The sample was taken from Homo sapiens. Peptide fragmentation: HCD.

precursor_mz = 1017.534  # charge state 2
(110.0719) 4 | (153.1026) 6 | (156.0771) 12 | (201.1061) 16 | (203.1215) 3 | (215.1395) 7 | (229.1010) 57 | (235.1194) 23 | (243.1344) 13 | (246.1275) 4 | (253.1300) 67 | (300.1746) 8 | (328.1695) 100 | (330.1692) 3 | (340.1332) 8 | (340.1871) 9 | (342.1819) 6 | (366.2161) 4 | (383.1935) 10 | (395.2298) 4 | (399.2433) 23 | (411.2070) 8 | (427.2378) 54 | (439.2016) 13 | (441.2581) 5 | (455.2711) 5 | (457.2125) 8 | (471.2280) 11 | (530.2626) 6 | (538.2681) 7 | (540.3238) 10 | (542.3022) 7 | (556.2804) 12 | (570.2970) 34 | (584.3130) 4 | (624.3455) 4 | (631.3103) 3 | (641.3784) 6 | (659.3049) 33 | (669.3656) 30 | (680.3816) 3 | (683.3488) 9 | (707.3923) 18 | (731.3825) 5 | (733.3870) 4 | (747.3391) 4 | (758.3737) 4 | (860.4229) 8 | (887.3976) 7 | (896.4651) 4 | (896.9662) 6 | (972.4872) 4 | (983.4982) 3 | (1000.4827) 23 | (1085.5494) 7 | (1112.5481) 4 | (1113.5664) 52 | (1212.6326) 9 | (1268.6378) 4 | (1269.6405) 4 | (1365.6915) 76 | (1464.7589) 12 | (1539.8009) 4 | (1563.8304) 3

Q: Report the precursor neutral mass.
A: 2033.053 Da, which is the difference m/z − 1.00728 multiplied by 2.

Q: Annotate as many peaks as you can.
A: 110.0719 = immonium H; 156.0771 = y1; 215.1395 = a2; 235.1194 = y2-H2O; 243.1344 = b2; 253.1300 = y2; 328.1695 = int(PMV); 340.1871 = b3; 366.2161 = y3; 383.1935 = int(PGVE); 427.2378 = int(PMVV); 455.2711 = int(PMLI); 457.2125 = int(EPMV); 471.2280 = b4; 530.2626 = int(PGVEF); 542.3022 = a5; 570.2970 = b5; 659.3049 = int(PGVEFE); 669.3656 = b6; 683.3488 = y12^2; 707.3923 = y6; 896.4651 = y16^2; 896.9662 = y16^2 13C; 983.4982 = y8; 1112.5481 = y9; 1268.6378 = y11; 1269.6405 = y11 13C; 1365.6915 = y12; 1464.7589 = y13; 1563.8304 = y14

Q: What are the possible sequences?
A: IEPMVVPGVEFEPMLIPH
Conf.: 90%

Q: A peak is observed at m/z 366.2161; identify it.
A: The ion y3 accounts for m/z 366.2161: the last 3 residues (IPH), charge 1+.

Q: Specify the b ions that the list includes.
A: b2, b3, b4, b5 and b6.

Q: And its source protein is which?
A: Triacylglycerol hydrolase DDHD2 (DDHD2, O94830), residues 547 to 564.

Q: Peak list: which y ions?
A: y1, y2, y3, y6, y8, y9, y11, y12, y13, y14 and y16.